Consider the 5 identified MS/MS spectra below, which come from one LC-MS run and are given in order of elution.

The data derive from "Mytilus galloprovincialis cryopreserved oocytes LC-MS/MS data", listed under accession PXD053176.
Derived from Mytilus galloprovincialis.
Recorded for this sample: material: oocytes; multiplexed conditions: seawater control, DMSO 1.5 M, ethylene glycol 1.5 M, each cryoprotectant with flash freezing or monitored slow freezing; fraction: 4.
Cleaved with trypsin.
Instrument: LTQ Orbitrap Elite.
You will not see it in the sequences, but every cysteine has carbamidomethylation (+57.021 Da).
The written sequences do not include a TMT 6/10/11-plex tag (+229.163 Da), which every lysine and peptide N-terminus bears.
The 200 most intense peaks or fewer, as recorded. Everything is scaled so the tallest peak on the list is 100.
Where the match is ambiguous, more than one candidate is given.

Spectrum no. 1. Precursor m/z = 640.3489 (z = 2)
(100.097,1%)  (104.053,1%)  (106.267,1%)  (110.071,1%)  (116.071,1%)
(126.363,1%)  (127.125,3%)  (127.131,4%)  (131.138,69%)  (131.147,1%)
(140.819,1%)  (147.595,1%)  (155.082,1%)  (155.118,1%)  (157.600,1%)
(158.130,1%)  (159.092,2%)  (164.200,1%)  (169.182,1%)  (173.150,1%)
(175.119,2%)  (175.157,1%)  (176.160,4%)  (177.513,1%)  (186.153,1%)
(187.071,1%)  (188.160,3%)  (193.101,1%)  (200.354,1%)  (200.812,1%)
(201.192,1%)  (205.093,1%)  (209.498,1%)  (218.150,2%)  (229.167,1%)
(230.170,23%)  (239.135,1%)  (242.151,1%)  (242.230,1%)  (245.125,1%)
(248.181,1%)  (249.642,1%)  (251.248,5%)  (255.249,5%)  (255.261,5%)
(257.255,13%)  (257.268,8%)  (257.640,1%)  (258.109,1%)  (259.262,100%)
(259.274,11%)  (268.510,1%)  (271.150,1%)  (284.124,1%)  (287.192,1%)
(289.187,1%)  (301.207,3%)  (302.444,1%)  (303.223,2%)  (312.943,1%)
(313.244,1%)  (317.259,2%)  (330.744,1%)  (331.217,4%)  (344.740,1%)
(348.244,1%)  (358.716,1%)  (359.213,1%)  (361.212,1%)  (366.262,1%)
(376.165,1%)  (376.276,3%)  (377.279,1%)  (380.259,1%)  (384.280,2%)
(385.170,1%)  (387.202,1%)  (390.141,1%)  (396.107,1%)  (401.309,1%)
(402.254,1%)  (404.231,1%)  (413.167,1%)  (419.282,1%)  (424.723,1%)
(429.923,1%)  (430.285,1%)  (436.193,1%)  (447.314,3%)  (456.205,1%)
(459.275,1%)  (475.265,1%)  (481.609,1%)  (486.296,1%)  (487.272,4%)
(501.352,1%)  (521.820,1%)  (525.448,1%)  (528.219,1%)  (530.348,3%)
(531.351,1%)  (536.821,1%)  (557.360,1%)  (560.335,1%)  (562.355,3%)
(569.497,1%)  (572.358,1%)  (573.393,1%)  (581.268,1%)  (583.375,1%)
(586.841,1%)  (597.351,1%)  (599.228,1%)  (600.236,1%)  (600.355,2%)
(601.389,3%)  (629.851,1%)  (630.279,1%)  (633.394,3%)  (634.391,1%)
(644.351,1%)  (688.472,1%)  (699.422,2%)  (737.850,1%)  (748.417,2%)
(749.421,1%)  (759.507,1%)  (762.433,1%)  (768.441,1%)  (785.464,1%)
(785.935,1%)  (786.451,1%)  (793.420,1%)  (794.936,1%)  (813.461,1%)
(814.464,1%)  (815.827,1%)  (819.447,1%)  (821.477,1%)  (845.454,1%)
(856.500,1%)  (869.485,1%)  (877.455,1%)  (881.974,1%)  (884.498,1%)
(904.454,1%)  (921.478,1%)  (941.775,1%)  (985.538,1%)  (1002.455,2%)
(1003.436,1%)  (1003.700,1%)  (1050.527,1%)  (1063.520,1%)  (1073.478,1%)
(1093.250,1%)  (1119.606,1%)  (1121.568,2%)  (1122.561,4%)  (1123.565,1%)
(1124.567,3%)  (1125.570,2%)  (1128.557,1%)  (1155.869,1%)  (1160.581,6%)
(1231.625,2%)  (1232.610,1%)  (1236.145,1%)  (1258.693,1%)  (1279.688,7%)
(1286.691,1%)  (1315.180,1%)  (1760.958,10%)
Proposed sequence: EQIVSTMSR
Reliability: high
Modifications: only the fixed ones
Protein: Uncharacterized protein (MGAL_10B076943, A0A8B6DNQ8)
Residues: 966-974
Observed mass: 1278.683 Da
Order not fixed by the main ion series: T6-S8
Ions assigned:
* 104.053 = imm(M)
* 127.125 = reporter ion
* 127.131 = reporter ion
* 131.138 = reporter ion
* 131.147 = reporter ion
* 175.119 = y1
* 230.170 = whole tag
* 245.125 = y2-NH3
* 331.217 = a1
* 359.213 = b1
* 376.165 = y3-NH3
* 459.275 = a2
* 487.272 = b2
* 572.358 = a3
* 581.268 = y5
* 600.355 = b3
* 699.422 = b4
* 768.441 = b5-H2O
* 786.451 = b5
* 793.420 = y7
* 869.485 = b6-H2O
* 904.454 = y8-NH3
* 921.478 = y8
* 1279.688 = p

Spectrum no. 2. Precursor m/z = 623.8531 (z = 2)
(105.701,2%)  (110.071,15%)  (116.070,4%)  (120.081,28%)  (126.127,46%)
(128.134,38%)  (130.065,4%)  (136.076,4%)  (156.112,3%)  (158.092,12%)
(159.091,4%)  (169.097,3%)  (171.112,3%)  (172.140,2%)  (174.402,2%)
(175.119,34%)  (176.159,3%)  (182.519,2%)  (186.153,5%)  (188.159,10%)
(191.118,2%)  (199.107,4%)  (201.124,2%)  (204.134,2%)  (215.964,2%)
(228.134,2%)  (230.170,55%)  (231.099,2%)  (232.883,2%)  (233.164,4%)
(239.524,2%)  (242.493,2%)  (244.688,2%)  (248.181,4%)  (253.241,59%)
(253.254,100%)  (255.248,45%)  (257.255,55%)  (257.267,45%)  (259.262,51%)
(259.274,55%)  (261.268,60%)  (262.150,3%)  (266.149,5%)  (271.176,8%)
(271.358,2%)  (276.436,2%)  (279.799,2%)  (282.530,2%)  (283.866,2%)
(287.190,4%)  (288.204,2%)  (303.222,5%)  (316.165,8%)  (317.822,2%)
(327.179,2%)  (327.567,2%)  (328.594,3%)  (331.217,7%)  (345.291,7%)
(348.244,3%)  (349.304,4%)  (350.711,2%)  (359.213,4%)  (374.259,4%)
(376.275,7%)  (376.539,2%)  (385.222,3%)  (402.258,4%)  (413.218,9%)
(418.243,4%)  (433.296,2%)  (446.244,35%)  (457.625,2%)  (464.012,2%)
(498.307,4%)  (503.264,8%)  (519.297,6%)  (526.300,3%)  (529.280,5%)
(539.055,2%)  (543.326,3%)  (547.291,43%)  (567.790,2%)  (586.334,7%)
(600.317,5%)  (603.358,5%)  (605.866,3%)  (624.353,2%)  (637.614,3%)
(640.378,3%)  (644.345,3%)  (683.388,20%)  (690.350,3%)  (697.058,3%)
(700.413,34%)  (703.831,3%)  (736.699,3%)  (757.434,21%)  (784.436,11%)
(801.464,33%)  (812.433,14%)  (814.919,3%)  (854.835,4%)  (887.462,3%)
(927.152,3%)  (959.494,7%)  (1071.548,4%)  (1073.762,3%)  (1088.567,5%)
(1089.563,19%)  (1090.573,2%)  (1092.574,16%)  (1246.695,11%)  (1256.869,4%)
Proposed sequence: TDTPPAFLR
Reliability: very high
Modifications: only the fixed ones
Protein: Importin subunit alpha (MGAL_10B076265, A0A8B6CGX8)
Residues: 209-217
Observed mass: 1245.692 Da
Order not fixed by the main ion series: P5-A6
Ions assigned:
* 120.081 = imm(F)
* 126.127 = reporter ion
* 128.134 = reporter ion
* 158.092 = y1-NH3
* 175.119 = y1
* 230.170 = whole tag
* 266.149 = internal PPA
* 271.176 = y2-NH3
* 288.204 = y2
* 303.222 = a1
* 316.165 = internal PAF
* 331.217 = b1
* 350.711 = y6²⁺
* 413.218 = internal PPAF
* 446.244 = b2
* 519.297 = a3
* 526.300 = internal PPAFL
* 529.280 = b3-H2O
* 547.291 = b3
* 586.334 = y5-NH3
* 603.358 = y5
* 644.345 = b4
* 683.388 = y6-NH3
* 700.413 = y6
* 784.436 = y7-NH3
* 801.464 = y7
* 812.433 = b6
* 959.494 = b7
* 1246.695 = p

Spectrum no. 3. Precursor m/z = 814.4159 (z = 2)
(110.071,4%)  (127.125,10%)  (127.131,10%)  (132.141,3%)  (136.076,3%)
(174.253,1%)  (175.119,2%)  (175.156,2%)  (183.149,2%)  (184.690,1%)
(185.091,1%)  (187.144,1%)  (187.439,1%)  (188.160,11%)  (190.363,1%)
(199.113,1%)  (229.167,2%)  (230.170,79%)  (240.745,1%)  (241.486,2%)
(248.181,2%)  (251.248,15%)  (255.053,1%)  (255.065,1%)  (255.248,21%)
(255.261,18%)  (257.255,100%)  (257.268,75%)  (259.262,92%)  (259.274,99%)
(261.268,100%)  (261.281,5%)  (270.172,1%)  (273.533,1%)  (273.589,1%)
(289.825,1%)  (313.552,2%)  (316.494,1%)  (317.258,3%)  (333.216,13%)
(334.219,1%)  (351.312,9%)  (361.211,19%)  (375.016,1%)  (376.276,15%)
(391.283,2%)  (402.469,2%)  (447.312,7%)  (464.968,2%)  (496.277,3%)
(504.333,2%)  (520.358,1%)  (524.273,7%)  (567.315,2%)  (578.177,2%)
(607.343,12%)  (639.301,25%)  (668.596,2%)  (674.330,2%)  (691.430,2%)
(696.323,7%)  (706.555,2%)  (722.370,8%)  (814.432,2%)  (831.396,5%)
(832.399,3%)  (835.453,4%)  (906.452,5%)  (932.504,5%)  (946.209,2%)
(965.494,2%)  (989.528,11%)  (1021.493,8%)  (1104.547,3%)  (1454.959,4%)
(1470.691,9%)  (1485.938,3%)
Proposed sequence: MYDGPLDCAK
Reliability: very high
Modifications: only the fixed ones
Protein: Solute carrier family 25 (Mitochondrial carnitine/acylcarnitine transporter), member 20/29 (MGAL_10B029202, A0A8B6DIR2)
Residues: 145-154
Observed mass: 1626.817 Da
Order not fixed by the main ion series: none
Ions assigned:
* 127.125 = reporter ion
* 127.131 = reporter ion
* 136.076 = imm(Y)
* 230.170 = whole tag
* 333.216 = a1
* 334.219 = a1+i
* 361.211 = b1
* 376.276 = y1
* 447.312 = y2
* 496.277 = a2
* 524.273 = b2
* 607.343 = y3
* 639.301 = b3
* 696.323 = b4
* 722.370 = y4
* 835.453 = y5
* 906.452 = b6
* 932.504 = y6
* 989.528 = y7
* 1021.493 = b7
* 1104.547 = y8

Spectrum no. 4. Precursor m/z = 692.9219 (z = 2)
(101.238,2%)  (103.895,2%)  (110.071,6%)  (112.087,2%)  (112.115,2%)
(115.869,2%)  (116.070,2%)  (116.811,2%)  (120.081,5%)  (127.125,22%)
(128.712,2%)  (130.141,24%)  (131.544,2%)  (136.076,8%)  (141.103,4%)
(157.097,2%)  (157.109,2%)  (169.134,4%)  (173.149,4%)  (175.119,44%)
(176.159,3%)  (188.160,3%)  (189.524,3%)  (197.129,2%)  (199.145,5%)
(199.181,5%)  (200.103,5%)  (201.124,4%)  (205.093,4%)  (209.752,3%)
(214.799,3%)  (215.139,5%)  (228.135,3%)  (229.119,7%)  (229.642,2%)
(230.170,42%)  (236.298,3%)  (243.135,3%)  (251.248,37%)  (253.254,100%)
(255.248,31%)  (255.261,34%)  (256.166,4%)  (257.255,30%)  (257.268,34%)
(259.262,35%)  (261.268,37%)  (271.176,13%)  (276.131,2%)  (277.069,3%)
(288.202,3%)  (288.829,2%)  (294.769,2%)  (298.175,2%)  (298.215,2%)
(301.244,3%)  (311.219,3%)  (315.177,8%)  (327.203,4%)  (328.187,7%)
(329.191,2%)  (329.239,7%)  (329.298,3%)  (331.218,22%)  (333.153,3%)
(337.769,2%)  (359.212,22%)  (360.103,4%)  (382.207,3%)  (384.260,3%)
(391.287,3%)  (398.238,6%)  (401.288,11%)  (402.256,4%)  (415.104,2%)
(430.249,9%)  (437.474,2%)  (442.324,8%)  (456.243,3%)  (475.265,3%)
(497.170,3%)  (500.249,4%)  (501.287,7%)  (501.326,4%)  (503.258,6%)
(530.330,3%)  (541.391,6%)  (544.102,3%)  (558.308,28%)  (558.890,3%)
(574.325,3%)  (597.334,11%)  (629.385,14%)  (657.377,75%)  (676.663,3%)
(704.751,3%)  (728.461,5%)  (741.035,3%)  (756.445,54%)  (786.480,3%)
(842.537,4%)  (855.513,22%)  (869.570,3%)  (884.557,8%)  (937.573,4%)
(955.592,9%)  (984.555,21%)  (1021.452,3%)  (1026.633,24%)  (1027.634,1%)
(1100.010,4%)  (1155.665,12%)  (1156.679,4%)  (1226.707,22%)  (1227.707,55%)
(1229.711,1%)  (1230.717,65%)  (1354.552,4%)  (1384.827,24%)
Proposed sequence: EAAGVVVELIR
Reliability: very high
Modifications: only the fixed ones
Protein: RuvB-like helicase (MGAL_10B093938, A0A8B6CPS6)
Residues: 47-57
Observed mass: 1383.829 Da
Order not fixed by the main ion series: none
Ions assigned:
* 112.087 = imm(R-NH3)
* 127.125 = reporter ion
* 130.141 = reporter ion
* 157.109 = y1-H2O
* 175.119 = y1
* 200.103 = internal AAG
* 228.135 = internal AGV
* 230.170 = whole tag
* 256.166 = internal GVV
* 271.176 = y2-NH3
* 288.202 = y2
* 327.203 = internal AGVV
* 328.187 = internal VVE
* 329.191 = internal VVE+i
* 331.218 = a1
* 359.212 = b1
* 384.260 = y3-NH3
* 401.288 = y3
* 402.256 = a2
* 430.249 = b2
* 501.287 = b3
* 530.330 = y4
* 558.308 = b4
* 629.385 = a5
* 657.377 = b5
* 728.461 = y6
* 756.445 = b6
* 855.513 = b7
* 884.557 = y8
* 955.592 = y9
* 984.555 = b8
* 1026.633 = y10
* 1027.634 = y10+i
* 1384.827 = p

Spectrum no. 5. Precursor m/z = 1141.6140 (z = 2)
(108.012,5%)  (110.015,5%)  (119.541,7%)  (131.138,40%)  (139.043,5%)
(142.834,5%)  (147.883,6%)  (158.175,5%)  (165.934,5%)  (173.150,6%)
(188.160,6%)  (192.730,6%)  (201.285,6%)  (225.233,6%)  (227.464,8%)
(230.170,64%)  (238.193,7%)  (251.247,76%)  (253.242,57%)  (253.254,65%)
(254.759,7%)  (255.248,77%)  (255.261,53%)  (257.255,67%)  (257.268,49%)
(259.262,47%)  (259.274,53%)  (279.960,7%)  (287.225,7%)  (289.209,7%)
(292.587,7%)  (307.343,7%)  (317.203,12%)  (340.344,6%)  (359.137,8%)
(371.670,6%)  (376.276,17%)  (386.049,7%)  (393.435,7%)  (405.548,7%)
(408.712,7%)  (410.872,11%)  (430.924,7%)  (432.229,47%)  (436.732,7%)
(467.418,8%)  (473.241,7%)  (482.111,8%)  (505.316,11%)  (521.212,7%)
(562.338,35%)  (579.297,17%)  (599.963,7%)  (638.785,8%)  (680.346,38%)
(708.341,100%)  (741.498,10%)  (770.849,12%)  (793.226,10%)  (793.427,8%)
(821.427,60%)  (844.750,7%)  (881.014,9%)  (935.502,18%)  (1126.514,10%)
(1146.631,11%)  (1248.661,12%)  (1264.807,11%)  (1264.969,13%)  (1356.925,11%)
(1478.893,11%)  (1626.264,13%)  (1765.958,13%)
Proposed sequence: SDFEILTGGDLTEIGEK
Reliability: very high
Modifications: only the fixed ones
Protein: ABC-type glutathione-S-conjugate transporter (MGAL_10B069087, A0A8B6BQI9)
Residues: 754-770
Observed mass: 2281.213 Da
Order not fixed by the main ion series: L6-I14
Ions assigned:
* 131.138 = reporter ion
* 230.170 = whole tag
* 289.209 = a1
* 317.203 = b1
* 376.276 = y1
* 432.229 = b2
* 505.316 = y2
* 562.338 = y3
* 579.297 = b3
* 680.346 = a4
* 708.341 = b4
* 793.427 = a5
* 821.427 = b5